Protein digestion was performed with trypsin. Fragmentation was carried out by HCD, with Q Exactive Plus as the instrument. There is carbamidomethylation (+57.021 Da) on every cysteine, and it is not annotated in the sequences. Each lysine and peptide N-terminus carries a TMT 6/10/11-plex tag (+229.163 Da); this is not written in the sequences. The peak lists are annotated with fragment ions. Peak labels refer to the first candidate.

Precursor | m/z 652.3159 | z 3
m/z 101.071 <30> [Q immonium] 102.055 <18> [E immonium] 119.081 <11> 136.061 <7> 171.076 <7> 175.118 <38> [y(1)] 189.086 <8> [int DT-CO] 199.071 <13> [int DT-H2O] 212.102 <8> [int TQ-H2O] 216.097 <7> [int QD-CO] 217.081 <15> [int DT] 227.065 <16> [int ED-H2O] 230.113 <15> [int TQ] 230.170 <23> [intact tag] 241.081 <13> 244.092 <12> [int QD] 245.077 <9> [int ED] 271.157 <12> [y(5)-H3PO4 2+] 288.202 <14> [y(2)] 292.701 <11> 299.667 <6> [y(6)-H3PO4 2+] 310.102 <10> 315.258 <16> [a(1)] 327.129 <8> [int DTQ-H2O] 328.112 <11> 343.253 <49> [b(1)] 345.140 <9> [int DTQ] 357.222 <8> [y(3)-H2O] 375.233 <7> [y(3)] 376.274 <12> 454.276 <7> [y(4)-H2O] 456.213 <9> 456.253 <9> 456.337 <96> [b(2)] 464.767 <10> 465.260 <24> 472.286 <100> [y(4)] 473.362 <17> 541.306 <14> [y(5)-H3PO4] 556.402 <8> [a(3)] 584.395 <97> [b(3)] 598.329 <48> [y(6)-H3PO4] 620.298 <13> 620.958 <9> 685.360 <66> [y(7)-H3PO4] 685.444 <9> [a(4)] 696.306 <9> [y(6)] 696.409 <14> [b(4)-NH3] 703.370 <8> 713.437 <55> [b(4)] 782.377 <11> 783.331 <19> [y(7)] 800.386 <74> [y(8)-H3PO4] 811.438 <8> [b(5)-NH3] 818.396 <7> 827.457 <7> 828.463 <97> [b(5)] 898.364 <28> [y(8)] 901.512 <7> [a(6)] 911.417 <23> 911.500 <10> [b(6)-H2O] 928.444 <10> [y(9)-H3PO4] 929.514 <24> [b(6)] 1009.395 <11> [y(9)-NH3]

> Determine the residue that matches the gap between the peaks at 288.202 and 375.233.
The gap amounts to 87.031; the matching residue is serine (S) at residue mass 87.032.

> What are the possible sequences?
ILQEDTQDSGS[+79.9663]PSIR (0.99)

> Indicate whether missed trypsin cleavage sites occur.
None present.

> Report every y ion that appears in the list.
y1, y2, y3, y4, y6, y7 and y8.

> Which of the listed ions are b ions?
b1, b2, b3, b4, b5 and b6.

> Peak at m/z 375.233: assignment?
Ion: y(3). m/z: 375.233. Corresponds to the last 3 residues (SIR), charge 1+.